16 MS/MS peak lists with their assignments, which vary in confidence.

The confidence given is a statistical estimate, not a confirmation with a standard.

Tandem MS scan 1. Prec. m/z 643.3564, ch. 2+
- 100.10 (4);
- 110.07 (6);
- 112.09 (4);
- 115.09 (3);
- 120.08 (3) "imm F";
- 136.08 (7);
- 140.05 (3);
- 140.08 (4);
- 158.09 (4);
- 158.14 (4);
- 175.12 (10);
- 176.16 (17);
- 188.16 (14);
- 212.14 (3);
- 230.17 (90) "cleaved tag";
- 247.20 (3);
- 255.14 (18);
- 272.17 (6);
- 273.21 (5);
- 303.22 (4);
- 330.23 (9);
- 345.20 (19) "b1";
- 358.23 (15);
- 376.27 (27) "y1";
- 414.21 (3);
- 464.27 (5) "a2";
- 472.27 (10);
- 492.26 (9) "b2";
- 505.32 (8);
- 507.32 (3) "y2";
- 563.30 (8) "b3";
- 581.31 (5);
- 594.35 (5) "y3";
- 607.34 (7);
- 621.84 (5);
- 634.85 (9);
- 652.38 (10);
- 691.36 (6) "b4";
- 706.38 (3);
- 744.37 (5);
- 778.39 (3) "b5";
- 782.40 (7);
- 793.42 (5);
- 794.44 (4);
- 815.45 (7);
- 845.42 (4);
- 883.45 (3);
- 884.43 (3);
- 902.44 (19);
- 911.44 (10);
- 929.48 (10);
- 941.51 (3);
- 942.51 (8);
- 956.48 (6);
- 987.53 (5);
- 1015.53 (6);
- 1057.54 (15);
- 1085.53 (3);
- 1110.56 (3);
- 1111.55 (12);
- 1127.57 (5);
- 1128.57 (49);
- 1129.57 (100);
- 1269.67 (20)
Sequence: [TMT6plex]-DFAQSMK[TMT6plex] picked at isotope +1, leaning

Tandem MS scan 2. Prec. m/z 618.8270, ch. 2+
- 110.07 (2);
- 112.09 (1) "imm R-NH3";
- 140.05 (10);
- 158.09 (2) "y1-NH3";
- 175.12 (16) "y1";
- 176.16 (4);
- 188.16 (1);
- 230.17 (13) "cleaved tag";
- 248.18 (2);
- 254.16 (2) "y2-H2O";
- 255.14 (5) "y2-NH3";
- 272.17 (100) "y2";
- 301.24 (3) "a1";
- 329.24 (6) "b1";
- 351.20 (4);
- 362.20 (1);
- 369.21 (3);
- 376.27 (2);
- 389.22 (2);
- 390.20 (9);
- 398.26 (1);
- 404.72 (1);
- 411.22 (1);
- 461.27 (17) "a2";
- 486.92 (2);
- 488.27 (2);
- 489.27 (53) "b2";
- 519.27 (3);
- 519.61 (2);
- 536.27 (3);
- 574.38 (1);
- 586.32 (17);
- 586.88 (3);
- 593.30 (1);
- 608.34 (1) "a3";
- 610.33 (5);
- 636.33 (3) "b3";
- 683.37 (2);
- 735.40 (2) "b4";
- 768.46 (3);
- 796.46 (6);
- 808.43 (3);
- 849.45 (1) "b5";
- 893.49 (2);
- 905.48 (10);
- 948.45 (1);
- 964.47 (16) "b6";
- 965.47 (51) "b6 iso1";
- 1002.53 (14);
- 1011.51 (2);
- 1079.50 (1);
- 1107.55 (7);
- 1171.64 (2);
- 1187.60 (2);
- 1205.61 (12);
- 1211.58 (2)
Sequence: [TMT6plex]-VC[Carbamidomethyl]FVNDPR picked at isotope +1, confident
PTMs: a TMT 6/10/11-plex tag on the N-terminus and carbamidomethylation on C2
Share of listed intensity explained: 66%

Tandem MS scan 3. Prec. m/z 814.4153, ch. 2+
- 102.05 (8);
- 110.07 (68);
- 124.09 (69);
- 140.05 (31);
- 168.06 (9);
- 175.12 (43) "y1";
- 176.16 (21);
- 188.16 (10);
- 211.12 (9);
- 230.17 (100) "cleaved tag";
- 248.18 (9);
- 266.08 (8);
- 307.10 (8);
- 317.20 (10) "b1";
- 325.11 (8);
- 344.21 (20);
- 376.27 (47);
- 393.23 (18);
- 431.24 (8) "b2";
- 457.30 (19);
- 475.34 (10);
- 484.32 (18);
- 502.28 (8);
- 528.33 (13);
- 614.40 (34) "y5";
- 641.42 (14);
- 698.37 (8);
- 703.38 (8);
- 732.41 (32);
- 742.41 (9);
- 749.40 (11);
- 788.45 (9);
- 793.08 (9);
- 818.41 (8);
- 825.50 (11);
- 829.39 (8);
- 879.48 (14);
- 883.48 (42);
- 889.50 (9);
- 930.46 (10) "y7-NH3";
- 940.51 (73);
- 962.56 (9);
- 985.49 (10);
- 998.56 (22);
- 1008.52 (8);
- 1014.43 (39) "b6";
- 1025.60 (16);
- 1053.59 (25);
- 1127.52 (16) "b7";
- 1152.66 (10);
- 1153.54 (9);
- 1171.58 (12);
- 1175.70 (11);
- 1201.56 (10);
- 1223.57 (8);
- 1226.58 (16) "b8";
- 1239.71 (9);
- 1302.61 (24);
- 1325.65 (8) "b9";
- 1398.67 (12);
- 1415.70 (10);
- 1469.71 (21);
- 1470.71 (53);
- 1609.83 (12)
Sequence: [TMT6plex]-SNYSW[Dioxidation]DIVVQR, tentative

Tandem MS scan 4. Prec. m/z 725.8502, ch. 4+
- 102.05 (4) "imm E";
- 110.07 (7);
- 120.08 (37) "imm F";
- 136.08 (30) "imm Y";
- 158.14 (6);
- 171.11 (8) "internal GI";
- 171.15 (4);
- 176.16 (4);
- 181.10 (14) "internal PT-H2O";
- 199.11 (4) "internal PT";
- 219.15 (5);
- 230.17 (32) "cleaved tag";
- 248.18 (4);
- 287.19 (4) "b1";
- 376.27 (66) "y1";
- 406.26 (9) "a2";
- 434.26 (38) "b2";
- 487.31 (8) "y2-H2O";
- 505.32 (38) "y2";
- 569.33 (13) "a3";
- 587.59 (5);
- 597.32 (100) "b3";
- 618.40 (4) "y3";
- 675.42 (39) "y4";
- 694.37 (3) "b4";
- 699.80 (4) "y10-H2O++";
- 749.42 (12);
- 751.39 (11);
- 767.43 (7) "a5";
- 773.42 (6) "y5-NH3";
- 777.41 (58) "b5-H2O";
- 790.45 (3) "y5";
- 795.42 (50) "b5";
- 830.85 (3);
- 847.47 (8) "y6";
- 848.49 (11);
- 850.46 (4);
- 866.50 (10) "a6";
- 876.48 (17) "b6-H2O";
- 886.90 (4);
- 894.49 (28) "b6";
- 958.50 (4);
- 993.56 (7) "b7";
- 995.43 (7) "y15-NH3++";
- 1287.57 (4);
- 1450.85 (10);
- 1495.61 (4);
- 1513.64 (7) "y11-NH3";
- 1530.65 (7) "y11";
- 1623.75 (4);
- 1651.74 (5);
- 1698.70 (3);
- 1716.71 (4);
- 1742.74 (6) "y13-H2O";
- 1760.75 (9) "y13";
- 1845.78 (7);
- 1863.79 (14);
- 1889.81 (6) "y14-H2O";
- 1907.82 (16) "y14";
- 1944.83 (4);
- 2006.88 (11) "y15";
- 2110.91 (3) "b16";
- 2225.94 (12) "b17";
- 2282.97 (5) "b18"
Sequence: [TMT6plex]-GFYPTVVFTENELC[Carbamidomethyl]EGDGIEK[TMT6plex] plus a potassium ion in place of a proton (+37.956 Da), site not determined, fairly confident

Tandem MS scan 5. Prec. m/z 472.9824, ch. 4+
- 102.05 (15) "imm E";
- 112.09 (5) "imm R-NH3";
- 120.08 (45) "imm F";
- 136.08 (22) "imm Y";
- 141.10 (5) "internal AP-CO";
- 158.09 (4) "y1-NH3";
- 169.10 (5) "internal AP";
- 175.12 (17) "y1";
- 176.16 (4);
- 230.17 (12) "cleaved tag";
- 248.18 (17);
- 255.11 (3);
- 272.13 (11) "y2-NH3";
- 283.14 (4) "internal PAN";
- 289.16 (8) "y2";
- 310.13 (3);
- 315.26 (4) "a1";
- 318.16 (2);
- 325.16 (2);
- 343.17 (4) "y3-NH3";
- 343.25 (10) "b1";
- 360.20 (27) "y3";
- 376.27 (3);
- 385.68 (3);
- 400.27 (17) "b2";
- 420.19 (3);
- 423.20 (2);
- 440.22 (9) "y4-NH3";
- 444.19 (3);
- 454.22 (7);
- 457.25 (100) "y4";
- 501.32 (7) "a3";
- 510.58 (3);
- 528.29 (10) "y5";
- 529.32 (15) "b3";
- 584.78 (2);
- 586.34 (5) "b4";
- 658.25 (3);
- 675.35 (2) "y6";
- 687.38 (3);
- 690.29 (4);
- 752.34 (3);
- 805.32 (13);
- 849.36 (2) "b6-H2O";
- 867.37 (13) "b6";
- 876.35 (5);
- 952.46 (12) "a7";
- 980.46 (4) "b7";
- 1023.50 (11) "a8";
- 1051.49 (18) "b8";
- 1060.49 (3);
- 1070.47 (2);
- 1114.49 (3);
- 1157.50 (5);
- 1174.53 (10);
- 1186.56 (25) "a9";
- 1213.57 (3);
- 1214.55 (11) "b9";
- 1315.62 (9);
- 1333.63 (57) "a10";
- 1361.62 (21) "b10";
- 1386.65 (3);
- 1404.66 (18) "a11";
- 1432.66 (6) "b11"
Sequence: [TMT6plex]-LGEGENLAYFAPANR with a calcium ion in place of two protons (+37.947 Da); the site is not settled, fairly confident

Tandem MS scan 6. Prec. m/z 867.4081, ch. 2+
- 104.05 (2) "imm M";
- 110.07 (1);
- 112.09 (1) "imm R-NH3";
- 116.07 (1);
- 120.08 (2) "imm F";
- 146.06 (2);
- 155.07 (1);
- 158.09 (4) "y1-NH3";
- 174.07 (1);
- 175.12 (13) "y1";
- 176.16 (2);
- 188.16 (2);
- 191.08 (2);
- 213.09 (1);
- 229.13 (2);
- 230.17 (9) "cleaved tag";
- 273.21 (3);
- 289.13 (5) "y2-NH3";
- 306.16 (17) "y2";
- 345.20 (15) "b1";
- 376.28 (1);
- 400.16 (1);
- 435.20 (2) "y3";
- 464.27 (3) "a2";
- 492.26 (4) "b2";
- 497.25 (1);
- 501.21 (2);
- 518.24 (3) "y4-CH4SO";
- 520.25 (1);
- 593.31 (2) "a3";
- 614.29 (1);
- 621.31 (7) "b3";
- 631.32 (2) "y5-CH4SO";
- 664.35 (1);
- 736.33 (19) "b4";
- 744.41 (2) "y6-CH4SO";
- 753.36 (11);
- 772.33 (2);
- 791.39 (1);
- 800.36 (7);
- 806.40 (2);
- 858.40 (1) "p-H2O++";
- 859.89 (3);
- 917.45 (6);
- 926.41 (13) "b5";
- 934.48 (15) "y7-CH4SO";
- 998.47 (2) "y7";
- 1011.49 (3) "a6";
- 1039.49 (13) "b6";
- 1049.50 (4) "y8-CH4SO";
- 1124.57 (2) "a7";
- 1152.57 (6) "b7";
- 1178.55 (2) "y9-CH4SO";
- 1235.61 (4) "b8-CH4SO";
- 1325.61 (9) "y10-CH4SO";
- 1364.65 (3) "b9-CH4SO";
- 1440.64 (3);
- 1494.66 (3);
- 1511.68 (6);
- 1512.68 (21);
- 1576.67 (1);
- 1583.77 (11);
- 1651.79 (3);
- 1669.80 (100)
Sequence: [TMT6plex]-DFEDW[Trp->Kynurenin]LLM[Oxidation]EMR, fairly confident
PTMs: a TMT 6/10/11-plex tag on the N-terminus, oxidation to kynurenine on W5 and oxidation on M8
Share of listed intensity explained: 47%

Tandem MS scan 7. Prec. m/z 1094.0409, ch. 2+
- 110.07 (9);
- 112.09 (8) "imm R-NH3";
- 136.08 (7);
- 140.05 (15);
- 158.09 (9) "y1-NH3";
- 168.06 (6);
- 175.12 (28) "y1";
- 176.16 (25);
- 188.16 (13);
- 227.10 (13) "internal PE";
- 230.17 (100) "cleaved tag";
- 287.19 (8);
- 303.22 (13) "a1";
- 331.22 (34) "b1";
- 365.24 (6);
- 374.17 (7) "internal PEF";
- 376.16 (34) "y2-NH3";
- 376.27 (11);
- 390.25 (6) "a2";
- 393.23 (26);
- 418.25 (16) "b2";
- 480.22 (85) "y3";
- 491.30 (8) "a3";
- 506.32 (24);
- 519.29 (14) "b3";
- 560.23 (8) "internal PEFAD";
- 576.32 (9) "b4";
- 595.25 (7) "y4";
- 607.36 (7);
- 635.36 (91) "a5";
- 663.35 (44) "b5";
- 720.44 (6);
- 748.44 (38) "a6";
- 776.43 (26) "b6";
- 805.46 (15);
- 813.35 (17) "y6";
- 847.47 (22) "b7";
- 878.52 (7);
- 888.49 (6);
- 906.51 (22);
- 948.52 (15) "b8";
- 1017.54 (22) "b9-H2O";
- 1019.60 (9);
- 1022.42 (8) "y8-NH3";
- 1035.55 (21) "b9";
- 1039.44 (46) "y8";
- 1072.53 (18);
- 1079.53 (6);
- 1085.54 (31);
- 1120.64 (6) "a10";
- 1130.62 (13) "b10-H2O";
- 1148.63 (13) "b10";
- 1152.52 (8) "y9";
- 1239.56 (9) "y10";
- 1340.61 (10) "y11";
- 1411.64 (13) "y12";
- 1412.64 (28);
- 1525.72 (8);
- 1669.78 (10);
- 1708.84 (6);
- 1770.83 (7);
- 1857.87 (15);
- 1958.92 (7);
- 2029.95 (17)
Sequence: [TMT6plex]-TSTGSIATSIPEFADSW[Dioxidation]R, fairly confident
PTMs: a TMT 6/10/11-plex tag on the N-terminus and dioxidation on W17
Share of listed intensity explained: 69%

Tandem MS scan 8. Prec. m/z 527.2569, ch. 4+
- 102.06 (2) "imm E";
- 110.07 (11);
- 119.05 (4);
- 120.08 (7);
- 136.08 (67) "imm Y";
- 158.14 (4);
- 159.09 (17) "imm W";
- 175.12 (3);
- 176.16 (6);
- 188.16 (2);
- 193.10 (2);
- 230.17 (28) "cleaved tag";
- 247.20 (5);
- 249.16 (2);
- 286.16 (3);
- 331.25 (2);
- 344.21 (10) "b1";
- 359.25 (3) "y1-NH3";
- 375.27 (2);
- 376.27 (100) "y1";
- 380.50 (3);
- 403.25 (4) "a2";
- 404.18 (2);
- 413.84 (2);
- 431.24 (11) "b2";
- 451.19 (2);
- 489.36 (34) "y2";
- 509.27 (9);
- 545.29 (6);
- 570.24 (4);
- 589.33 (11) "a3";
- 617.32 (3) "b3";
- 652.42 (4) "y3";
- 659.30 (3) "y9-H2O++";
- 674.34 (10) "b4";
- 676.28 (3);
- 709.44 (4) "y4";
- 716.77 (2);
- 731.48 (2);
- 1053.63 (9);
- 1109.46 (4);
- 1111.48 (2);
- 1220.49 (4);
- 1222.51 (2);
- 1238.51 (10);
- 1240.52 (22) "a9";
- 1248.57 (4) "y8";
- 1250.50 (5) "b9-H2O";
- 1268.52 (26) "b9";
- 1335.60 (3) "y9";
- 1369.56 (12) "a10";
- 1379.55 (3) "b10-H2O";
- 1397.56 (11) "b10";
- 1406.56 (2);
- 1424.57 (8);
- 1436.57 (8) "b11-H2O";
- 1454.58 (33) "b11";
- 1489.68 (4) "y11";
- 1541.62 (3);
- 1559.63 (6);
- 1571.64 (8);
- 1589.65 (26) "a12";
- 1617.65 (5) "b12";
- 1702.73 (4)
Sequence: [TMT6plex]-NSWGPSWGEEGYIK[TMT6plex], carrying a potassium ion in place of a proton (+37.956 Da) at an undetermined site, fairly confident

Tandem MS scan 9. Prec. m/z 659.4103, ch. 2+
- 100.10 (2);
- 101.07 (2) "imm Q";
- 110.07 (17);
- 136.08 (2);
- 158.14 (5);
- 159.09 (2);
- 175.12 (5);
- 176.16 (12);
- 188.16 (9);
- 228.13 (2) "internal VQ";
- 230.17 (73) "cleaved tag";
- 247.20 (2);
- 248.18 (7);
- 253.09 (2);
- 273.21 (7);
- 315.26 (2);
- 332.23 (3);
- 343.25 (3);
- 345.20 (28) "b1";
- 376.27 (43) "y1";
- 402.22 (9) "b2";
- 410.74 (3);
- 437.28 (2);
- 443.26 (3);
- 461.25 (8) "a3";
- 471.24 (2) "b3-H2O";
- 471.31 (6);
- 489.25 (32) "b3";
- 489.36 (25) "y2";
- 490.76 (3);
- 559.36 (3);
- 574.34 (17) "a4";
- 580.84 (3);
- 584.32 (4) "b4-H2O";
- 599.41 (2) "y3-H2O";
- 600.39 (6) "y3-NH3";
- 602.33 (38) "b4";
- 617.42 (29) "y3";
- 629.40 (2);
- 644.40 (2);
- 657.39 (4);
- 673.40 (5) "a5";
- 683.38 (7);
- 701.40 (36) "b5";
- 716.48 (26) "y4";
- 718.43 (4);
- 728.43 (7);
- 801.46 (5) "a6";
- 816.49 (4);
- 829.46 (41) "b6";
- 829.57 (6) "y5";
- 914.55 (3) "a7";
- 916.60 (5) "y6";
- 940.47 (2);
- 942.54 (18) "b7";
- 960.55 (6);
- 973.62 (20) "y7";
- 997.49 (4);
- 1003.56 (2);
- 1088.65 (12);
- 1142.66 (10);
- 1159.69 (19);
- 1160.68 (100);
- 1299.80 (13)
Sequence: [TMT6plex]-N[Deamidated]GSIVQLK[TMT6plex], confident
PTMs: a TMT 6/10/11-plex tag on the N-terminus, deamidation on N1 and a TMT 6/10/11-plex tag on K8
Share of listed intensity explained: 62%

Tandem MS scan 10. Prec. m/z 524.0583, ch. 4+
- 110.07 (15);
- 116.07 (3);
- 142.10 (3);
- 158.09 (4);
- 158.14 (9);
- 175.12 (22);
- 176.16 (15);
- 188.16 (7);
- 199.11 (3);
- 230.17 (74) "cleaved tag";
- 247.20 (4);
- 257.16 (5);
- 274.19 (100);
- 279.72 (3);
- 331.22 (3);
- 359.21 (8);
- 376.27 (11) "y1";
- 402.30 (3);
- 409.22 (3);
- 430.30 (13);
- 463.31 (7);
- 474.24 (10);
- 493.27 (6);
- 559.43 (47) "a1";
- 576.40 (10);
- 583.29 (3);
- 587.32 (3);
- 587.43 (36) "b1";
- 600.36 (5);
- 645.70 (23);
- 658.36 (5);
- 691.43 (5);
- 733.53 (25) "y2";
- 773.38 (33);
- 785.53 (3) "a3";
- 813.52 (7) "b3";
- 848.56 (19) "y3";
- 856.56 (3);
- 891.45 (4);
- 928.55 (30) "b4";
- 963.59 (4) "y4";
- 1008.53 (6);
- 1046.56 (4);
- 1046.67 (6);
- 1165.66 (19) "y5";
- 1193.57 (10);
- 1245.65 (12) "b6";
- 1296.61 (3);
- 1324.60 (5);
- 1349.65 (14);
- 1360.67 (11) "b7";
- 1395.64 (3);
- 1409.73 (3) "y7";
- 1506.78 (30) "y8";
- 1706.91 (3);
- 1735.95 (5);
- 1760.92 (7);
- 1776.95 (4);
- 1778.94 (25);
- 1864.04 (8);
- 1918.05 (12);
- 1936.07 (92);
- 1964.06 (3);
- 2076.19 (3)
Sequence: [TMT6plex]-K[TMT6plex]PEDW[Oxidation]DDK[TMT6plex]K[TMT6plex], fairly confident
PTMs: a TMT 6/10/11-plex tag on the N-terminus, a TMT 6/10/11-plex tag on K1, oxidation on W5, a TMT 6/10/11-plex tag on K8 and a TMT 6/10/11-plex tag on K9
Share of listed intensity explained: 38%

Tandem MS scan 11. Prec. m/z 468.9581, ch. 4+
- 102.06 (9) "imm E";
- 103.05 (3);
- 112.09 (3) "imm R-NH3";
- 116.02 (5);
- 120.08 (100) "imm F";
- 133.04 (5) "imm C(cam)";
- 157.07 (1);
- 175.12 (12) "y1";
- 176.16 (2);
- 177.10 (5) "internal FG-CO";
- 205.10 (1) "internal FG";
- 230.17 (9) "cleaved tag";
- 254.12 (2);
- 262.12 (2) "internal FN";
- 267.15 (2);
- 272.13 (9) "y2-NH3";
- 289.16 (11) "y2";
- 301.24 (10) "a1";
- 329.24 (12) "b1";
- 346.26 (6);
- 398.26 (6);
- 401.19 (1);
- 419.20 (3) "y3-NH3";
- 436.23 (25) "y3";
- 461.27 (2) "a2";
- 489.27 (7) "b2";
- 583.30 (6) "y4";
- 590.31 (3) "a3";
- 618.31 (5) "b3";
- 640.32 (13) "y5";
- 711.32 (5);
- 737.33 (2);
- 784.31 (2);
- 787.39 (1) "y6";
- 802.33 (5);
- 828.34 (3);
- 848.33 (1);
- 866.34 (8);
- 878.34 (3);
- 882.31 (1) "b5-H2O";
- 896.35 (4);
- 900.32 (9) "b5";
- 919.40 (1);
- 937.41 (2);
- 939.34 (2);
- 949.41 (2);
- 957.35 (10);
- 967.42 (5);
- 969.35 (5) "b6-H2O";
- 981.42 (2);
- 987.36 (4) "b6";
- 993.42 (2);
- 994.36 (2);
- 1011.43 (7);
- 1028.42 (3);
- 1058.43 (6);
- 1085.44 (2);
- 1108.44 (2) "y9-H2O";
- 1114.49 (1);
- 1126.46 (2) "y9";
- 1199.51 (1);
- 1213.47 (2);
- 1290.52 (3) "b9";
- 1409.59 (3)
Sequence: [TMT6plex]-VC[Carbamidomethyl]EEDSVFGFFNR, carrying a calcium ion in place of two protons (+37.947 Da) at an undetermined site, fairly confident

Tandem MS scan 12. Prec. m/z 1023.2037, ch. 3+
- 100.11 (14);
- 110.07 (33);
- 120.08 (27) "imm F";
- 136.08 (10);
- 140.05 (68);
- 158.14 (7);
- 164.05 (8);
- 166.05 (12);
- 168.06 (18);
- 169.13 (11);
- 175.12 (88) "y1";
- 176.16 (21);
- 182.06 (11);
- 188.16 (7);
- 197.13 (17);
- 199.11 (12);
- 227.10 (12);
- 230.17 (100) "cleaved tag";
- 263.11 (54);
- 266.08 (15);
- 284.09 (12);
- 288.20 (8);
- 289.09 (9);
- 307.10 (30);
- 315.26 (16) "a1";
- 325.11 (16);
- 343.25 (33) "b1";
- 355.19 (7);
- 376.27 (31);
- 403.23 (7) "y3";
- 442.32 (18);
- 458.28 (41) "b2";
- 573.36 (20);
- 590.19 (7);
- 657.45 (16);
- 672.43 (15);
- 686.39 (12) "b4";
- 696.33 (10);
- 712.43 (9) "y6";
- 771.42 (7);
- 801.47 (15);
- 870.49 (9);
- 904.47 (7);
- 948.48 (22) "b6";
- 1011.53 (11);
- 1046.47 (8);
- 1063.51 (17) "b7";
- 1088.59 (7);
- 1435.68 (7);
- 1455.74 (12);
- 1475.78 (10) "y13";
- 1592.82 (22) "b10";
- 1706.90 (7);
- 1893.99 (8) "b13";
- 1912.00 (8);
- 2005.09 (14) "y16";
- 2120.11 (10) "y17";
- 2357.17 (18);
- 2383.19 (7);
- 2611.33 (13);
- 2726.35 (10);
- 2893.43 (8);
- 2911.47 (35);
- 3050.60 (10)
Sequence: [TMT6plex]-LDVEFDDK[TMT6plex]GDLTSW[Trp->Kynurenin]TGNPVLLDR, doubtful

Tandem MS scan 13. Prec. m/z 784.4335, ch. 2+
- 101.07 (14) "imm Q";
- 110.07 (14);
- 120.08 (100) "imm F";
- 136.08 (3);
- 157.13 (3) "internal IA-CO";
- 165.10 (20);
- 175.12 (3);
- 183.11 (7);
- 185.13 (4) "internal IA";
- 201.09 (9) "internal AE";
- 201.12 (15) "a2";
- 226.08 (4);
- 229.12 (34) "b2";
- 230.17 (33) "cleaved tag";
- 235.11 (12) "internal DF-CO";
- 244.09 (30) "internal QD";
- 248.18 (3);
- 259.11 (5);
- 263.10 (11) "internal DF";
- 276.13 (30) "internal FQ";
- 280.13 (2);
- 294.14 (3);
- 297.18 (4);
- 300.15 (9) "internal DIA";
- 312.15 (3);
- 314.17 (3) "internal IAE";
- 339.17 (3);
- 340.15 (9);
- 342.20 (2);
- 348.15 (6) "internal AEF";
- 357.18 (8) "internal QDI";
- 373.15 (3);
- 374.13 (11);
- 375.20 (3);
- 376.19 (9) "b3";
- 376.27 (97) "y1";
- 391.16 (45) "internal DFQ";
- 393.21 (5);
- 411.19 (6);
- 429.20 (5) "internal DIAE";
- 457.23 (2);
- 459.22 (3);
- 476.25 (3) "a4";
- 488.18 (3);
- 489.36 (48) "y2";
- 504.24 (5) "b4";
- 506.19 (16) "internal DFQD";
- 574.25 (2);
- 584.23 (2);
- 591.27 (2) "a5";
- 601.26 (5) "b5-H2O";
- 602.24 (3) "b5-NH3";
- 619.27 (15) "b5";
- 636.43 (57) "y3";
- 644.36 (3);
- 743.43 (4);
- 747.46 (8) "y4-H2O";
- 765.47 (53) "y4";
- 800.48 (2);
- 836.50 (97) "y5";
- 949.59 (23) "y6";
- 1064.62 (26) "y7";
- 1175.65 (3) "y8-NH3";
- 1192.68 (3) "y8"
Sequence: LDFQDIAEFIK[TMT6plex], confident
PTMs: a TMT 6/10/11-plex tag on K11
Share of listed intensity explained: 86%

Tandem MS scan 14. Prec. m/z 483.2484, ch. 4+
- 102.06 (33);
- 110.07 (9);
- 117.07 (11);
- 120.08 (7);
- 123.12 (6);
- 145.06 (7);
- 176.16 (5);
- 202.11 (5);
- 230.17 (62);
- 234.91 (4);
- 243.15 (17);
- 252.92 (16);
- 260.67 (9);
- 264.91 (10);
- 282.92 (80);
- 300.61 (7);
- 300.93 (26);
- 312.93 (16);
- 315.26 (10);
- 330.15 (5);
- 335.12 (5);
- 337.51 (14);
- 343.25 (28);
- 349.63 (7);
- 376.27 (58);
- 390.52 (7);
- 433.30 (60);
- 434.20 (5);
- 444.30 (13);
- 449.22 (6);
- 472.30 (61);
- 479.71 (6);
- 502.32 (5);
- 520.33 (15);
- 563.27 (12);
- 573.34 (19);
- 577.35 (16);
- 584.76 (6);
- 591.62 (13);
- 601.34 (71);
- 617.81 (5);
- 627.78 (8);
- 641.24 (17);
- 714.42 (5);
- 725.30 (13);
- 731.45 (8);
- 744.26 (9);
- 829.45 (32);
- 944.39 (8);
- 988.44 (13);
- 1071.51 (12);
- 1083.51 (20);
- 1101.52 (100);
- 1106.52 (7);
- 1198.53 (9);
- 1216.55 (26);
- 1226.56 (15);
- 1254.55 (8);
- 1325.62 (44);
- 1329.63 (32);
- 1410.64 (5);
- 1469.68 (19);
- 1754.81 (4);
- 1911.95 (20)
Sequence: no confident match

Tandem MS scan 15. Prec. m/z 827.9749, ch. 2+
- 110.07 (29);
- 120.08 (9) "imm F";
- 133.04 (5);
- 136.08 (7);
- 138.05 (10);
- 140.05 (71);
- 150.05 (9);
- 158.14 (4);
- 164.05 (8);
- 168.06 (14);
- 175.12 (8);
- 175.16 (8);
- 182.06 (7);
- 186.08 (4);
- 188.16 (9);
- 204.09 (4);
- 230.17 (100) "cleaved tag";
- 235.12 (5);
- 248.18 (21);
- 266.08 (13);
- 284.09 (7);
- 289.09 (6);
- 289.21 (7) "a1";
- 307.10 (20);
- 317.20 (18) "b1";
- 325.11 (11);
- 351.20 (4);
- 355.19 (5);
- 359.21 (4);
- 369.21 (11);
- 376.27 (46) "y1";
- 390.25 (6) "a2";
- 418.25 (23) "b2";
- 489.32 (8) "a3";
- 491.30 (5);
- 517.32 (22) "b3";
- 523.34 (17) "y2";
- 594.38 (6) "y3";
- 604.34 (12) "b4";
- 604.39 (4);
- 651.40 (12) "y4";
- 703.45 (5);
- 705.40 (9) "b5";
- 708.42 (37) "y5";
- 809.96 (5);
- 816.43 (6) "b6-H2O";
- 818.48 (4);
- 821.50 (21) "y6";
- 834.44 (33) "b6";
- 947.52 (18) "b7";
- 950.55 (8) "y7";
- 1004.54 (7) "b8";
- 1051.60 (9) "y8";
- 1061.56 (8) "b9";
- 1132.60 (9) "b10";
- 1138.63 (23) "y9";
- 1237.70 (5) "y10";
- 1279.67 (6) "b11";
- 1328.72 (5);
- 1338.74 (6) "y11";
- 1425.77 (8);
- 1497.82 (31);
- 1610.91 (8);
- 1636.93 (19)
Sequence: [TMT6plex]-STVSTEIGGAFK[TMT6plex], confident
PTMs: a TMT 6/10/11-plex tag on the N-terminus and a TMT 6/10/11-plex tag on K12
Share of listed intensity explained: 55%
Specificity: one end was not made by the enzyme

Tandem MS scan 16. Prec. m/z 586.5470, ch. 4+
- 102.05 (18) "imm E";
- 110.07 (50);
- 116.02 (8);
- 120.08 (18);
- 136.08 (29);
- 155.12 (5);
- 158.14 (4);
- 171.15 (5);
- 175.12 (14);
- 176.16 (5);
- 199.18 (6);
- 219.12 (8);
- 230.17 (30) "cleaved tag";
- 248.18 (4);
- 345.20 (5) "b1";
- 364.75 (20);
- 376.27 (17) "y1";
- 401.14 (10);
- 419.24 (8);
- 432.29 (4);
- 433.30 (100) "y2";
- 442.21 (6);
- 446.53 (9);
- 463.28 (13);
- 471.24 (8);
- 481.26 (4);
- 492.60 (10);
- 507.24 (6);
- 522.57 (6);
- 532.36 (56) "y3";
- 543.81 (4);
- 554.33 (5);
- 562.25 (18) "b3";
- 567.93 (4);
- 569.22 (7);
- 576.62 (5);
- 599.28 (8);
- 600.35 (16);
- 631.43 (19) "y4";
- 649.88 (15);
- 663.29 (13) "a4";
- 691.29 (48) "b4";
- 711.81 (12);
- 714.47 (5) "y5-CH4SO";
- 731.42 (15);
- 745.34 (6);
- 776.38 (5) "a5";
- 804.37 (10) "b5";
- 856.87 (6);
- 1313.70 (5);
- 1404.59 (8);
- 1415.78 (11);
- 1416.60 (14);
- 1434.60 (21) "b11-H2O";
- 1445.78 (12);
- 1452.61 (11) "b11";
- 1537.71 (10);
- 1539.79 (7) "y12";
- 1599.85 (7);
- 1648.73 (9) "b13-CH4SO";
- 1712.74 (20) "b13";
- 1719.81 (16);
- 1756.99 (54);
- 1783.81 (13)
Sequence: [TMT6plex]-DGC[Carbamidomethyl]ELPESPISIM[Oxidation]VVGK[TMT6plex] + a calcium ion in place of two protons (+37.947 Da) (site open), fairly confident

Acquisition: In terms of species, the sample is from Nematostella vectensis. The digest was prepared with trypsin. Spectra from Q Exactive.